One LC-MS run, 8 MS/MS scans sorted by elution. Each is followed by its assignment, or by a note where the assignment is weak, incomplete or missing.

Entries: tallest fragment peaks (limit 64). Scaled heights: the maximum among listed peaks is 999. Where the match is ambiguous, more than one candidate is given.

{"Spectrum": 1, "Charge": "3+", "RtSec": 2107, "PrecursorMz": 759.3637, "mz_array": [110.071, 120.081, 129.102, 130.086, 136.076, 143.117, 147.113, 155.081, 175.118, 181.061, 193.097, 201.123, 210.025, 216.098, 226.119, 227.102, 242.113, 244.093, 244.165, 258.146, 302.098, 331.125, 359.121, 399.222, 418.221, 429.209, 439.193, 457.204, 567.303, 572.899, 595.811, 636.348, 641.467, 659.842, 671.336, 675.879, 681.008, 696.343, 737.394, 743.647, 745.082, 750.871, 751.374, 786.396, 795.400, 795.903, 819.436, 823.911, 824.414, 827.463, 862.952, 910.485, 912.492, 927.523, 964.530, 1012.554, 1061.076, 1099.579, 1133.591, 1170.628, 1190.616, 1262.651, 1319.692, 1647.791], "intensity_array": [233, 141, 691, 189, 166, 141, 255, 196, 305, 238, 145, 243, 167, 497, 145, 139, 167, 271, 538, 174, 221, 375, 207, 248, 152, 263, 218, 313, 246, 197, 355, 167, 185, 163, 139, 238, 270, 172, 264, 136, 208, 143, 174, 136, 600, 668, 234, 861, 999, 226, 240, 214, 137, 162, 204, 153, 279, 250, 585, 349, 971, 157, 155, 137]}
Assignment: SQDADLPGSSGAPENLTFKE[+57.0215]R
Confidence in the match: very low, 25%
Alternative assignments: SQDADLPGSSGAPENLTFK[+57.0215]ER, very low, 15%
Localization is not certain.
Observed mass: 2275.069 Da
Fragment assignments (top candidate): 120.081 (imm. F), 175.118 (y(1)+), 216.098 (b(2)+), 226.119 (internal-GAP), 242.113 (internal-PGS), 302.098 (internal-DAD), 331.125 (b(3)+), 457.204 (internal-PGSSGA), 595.811 (y(9)++), 636.348 (y(4)+), 659.842 (y(11)++), 737.394 (y(5)+), 823.911 (y(15)++), 824.414 (y(15)++ isotope), 964.530 (y(7)+), 1190.616 (y(9)+)

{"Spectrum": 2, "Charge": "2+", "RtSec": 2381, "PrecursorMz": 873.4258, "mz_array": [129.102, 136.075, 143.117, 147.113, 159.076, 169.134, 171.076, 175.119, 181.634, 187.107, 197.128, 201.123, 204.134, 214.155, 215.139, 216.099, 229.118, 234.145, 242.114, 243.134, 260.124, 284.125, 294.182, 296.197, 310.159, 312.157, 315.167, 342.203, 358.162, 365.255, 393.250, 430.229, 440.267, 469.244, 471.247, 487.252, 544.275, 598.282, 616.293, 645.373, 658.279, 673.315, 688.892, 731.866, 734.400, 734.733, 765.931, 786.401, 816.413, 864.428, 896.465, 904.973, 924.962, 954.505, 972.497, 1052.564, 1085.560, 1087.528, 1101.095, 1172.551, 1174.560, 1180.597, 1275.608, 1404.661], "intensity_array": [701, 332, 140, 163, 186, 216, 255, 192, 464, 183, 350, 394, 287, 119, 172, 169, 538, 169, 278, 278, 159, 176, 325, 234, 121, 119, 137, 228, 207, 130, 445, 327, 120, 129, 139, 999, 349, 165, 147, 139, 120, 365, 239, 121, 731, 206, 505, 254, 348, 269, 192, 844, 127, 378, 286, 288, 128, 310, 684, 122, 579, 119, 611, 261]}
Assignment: LDIETSDVSLE[+57.0215]GPEGK
Confidence in the match: low, 50%
Alternative assignments: LDIETSD[+57.0215]VSLEGPEGK, very low, 10%
Localization is not certain.
Observed mass: 1744.837 Da
Fragment assignments (top candidate): 129.102 (y(1)-H2O+), 147.113 (y(1)+), 187.107 (y(2)-NH3+), 201.123 (a(2)+), 204.134 (y(2)+), 229.118 (b(2)+), 284.125 (internal-GPE), 315.167 (y(3)-H2O+), 342.203 (b(3)+), 358.162 (internal-DIE), 430.229 (y(4)+), 469.244 (y(5)-H2O+), 471.247 (b(4)+), 487.252 (y(5)+), 673.315 (y(6)+), 786.401 (y(7)+), 864.428 (precursor-H2O++), 972.497 (y(9)+), 1087.528 (y(10)+), 1174.560 (y(11)+), 1275.608 (y(12)+), 1404.661 (y(13)+)

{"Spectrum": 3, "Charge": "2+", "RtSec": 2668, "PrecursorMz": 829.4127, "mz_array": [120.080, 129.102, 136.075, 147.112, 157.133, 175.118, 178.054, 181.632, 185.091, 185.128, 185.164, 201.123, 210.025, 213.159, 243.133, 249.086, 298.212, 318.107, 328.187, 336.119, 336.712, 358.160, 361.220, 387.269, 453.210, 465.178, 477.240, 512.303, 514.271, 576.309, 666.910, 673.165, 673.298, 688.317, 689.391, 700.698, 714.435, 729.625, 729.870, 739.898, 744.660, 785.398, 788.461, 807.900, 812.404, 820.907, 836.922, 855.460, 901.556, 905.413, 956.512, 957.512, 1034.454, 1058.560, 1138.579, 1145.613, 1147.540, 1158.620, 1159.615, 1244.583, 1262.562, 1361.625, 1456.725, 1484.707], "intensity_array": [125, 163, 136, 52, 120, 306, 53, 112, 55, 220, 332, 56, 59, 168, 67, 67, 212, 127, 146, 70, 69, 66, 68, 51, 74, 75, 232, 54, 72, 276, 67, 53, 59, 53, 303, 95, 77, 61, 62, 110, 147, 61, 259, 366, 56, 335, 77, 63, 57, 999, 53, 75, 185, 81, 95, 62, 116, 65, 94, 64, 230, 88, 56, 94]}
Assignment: [+27.9949]-GYSFTTTAEREIVR
Confidence in the match: low, 40%
Observed mass: 1656.811 Da
Fragment assignments: 120.080 (imm. F), 136.075 (imm. Y), 175.118 (y(1)+), 249.086 (b(2)+), 318.107 (b(3)-H2O+), 336.119 (b(3)+), 387.269 (y(3)+), 465.178 (b(4)-H2O+), 820.907 (precursor-NH3++), 855.460 (y(7)-NH3+), 956.512 (y(8)-NH3+), 1158.620 (y(10)-NH3+)

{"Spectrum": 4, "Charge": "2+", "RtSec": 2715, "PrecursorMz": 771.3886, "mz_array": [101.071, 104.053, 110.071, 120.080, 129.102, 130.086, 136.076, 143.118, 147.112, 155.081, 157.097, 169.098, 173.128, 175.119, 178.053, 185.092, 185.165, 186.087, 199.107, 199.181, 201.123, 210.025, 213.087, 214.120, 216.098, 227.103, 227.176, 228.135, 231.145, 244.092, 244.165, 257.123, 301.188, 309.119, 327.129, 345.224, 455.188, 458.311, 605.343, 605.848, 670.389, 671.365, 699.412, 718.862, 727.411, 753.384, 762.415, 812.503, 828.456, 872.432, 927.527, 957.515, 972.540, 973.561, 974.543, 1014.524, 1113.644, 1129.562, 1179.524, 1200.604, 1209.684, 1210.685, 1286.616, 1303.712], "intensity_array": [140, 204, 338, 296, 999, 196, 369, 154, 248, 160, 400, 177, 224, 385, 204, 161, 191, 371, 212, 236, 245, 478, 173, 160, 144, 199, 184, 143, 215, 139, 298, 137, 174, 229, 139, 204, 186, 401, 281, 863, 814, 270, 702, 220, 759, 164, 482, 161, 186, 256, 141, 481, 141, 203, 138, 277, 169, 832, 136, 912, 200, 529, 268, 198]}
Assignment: GVGQADWTPD[+57.0215]LGLR
Confidence in the match: low, 50%
Alternative assignments: GVGQAD[+57.0215]WTPDLGLR, very low, 25%
Localization is not certain.
Observed mass: 1540.763 Da
Fragment assignments (top candidate): 101.071 (imm. Q), 129.102 (a(2)+), 157.097 (b(2)+), 175.119 (y(1)+), 214.120 (b(3)+), 257.123 (internal-GQA), 345.224 (y(3)+), 458.311 (y(4)+), 727.411 (y(6)+), 828.456 (y(7)+), 1014.524 (y(8)+), 1129.562 (y(9)+), 1200.604 (y(10)+)

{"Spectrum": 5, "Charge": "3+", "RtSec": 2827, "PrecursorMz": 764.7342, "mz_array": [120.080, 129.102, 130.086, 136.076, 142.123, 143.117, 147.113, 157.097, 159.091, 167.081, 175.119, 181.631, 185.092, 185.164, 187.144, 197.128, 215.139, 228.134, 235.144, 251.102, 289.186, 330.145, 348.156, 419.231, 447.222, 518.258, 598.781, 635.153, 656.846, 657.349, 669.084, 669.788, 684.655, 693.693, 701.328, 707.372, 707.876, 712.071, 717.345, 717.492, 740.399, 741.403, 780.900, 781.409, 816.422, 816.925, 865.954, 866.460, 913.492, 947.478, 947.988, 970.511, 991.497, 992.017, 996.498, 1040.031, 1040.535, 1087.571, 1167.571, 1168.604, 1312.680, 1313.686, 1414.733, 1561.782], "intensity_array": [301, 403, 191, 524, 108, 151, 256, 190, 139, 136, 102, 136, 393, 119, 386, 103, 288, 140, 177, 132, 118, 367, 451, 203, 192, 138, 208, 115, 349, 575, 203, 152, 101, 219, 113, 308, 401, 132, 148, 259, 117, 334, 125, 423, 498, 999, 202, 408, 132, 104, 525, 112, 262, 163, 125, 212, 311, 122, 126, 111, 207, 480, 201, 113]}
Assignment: ITPSYVAFTPEGERLIGD[+57.0215]AAK
Confidence in the match: medium, 70%
Observed mass: 2291.181 Da
Fragment assignments: 120.080 (imm. F), 129.102 (y(1)-H2O+), 130.086 (y(1)-NH3+), 136.076 (imm. Y), 147.113 (y(1)+), 187.144 (a(2)+), 197.128 (b(2)-H2O+), 215.139 (b(2)+), 289.186 (y(3)+), 330.145 (internal-PSY-H2O), 348.156 (internal-PSY), 419.231 (internal-VAFT), 447.222 (internal-PSYV), 518.258 (y(5)+), 656.846 (y(12)++), 707.372 (y(13)++), 707.876 (y(13)++ isotope), 780.900 (y(14)++), 816.422 (y(15)++), 865.954 (y(16)++), 866.460 (y(16)++ isotope), 947.478 (y(17)++), 1312.680 (y(12)+)

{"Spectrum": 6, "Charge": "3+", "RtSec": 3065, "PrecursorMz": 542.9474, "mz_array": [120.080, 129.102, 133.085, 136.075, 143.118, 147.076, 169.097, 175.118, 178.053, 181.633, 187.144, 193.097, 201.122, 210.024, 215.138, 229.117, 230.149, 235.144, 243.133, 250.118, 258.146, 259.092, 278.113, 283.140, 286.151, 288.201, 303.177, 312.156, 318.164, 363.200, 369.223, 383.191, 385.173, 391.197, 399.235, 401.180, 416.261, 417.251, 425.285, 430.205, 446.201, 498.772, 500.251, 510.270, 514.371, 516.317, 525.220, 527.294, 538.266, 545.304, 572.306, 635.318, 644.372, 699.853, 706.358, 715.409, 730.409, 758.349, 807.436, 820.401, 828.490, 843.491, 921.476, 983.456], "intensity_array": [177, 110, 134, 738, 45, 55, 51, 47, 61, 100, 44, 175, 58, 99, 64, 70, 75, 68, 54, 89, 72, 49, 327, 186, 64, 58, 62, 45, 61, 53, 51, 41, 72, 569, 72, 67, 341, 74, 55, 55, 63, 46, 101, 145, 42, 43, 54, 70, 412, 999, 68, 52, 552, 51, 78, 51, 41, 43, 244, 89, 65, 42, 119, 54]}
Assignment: [+57.0215]-YGLFPANYVELRQ
Confidence in the match: medium, 75%
Observed mass: 1625.820 Da
Fragment assignments: 120.080 (imm. F), 136.075 (imm. Y), 147.076 (y(1)+), 169.097 (internal-PA), 193.097 (a(1)+), 201.122 (internal-VE-CO), 215.138 (internal-EL-CO), 229.117 (internal-VE), 243.133 (internal-EL), 250.118 (a(2)+), 278.113 (b(2)+), 283.140 (internal-PAN), 286.151 (y(2)-NH3+), 303.177 (y(2)+), 363.200 (a(3)+), 391.197 (b(3)+), 399.235 (y(3)-NH3+), 416.261 (y(3)+), 430.205 (internal-FPAN), 446.201 (internal-PANY), 510.270 (a(4)+), 527.294 (y(4)-H2O+), 538.266 (b(4)+), 545.304 (y(4)+), 635.318 (b(5)+), 644.372 (y(5)+), 706.358 (b(6)+), 807.436 (y(6)+), 820.401 (b(7)+), 921.476 (y(7)+), 983.456 (b(8)+)

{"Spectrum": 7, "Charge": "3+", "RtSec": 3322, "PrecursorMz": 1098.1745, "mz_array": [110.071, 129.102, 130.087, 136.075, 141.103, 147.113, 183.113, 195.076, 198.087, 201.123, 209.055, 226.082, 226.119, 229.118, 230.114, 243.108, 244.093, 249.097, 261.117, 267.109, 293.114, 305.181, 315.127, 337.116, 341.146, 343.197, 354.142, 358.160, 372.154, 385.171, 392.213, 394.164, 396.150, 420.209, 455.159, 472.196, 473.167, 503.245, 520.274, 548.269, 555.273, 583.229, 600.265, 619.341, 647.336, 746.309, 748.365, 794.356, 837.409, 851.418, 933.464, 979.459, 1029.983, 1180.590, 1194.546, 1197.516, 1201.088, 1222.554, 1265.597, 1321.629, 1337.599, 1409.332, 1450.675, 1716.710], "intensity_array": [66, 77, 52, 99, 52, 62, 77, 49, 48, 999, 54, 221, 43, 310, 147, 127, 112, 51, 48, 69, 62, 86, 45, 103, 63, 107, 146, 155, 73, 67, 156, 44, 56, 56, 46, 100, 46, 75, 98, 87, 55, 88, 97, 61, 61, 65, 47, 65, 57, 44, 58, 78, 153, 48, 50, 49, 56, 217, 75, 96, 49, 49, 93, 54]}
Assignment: DIENQYETQITQIEHEVSSS[+27.9949]GQEVQSSAK
Confidence in the match: very low, 30%
Alternative assignments: DIENQYETQITQIEHEVS[+27.9949]SSGQEVQSSAK, very low, 30%; DIENQYETQITQIEHEVSS[+27.9949]SGQEVQSSAK, very low, 30%
Localization is not certain.
Observed mass: 3291.502 Da
Fragment assignments (top candidate): 110.071 (imm. H), 129.102 (y(1)-H2O+), 130.087 (y(1)-NH3+), 136.075 (imm. Y), 147.113 (y(1)+), 201.123 (a(2)+), 226.082 (internal-EN-H2O), 229.118 (b(2)+), 230.114 (internal-TQ), 243.108 (internal-NQ), 244.093 (internal-EN), 249.097 (internal-EH-H2O), 267.109 (internal-EH), 293.114 (internal-YE), 305.181 (y(3)+), 315.127 (internal-GQE), 343.197 (internal-TQI), 354.142 (internal-ENQ-H2O), 358.160 (b(3)+), 372.154 (internal-ENQ), 392.213 (y(4)+), 394.164 (internal-YET), 396.150 (internal-EHE), 472.196 (b(4)+), 503.245 (y(5)-NH3+), 520.274 (y(5)+), 583.229 (b(5)-NH3+), 600.265 (b(5)+), 619.341 (y(6)+), 746.309 (b(6)-NH3+), 794.356 (y(15)++), 933.464 (y(9)+), 979.459 (y(18)++), 1029.983 (y(19)++), 1201.088 (y(22)++), 1222.554 (y(12)+), 1265.597 (y(23)++), 1321.629 (y(13)+), 1337.599 (b(23)++), 1450.675 (y(14)+)

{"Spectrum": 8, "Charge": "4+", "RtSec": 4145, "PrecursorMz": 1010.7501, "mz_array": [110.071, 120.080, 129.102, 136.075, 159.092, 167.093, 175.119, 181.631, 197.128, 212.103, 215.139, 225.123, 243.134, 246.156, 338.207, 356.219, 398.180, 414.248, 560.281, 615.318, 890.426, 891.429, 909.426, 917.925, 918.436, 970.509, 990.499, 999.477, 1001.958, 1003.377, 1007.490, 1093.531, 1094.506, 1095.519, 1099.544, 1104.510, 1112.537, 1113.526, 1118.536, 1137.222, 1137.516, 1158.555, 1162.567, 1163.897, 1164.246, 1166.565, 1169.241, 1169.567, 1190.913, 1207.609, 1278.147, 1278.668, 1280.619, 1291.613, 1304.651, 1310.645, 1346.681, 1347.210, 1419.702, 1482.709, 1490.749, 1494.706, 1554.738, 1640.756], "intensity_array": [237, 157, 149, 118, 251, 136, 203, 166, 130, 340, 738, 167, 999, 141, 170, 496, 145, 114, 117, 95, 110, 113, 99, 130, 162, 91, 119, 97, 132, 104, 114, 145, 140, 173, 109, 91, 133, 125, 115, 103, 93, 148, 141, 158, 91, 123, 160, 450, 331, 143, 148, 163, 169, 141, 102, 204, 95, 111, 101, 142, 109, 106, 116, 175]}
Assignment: ELLLPNWQGSGSHGLTIAQRDDGVFVQ[+0.9840]EVM[+15.9949]QNSPAAR at M+2
Confidence in the match: low, 50%
Alternative assignments: ELLLPN[+0.9840]WQGSGSHGLTIAQRDDGVFVQEVM[+15.9949]QNSPAAR at M+2, very low, 20%; ELLLPNWQGSGSHGLTIAQRDDGVFVQEVM[+15.9949]QNSPAAR at M+3, very low, 5%; ELLLPNWQGSGSHGLTIAQ[+0.9840]RDDGVFVQEVM[+15.9949]QNSPAAR at M+2, very low, 5%
The 1 Da shift has two readings: isotope or deamidation.
Observed mass: 4038.971 Da (M+2 peak)
Fragment assignments (top candidate): 110.071 (imm. H), 120.080 (imm. F), 159.092 (imm. W), 175.119 (y(1)+), 215.139 (a(2)+), 225.123 (b(2)-H2O+), 243.134 (b(2)+), 246.156 (y(2)+), 338.207 (b(3)-H2O+), 356.219 (b(3)+), 398.180 (internal-PNW), 414.248 (y(4)+), 615.318 (y(6)+), 890.426 (y(8)+), 891.429 (y(8)+ isotope), 1118.536 (y(10)+), 1346.681 (b(25)++), 1419.702 (b(13)+)

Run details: The sample material stems from Mus musculus. Experimental condition: material: keratinocytes; genotype: Cre-inducible TurboID-MAP3K1 transgenic. Digestion of the proteins employed trypsin. These are HCD spectra acquired on Orbitrap Eclipse.